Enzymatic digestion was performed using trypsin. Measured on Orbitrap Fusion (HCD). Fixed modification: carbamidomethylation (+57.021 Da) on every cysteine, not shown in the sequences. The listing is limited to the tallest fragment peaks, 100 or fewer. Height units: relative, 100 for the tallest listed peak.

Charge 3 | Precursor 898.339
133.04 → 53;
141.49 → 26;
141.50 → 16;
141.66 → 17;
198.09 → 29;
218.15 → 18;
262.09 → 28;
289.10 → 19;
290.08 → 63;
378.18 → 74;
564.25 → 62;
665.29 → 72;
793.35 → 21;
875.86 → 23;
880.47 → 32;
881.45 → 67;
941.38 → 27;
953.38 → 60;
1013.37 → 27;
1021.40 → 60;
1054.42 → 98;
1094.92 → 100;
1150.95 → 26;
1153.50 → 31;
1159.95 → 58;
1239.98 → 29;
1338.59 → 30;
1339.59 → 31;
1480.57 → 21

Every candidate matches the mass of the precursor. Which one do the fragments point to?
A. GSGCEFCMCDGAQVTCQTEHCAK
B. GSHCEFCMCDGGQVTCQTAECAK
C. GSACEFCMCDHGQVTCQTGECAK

(C)
Count of matched b and y ions: 2 for A, 2 for B and 13 for C.

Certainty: very strong, 99%
Annotation:
218.15  y2
378.18  y3
564.25  y5
665.29  y6
793.35  y7
953.38  y8
1054.42  y9
1153.50  y10
1338.59  y12
875.86  y15^2+
941.38  y16^2+
1021.40  y17^2+
1094.92  y18^2+
1150.95  y19-NH3^2+
198.09  b3-H2O
262.09  internal TC
289.10  internal CQ
290.08  internal CE
133.04  imm(C(cam))
1339.59  y12 iso1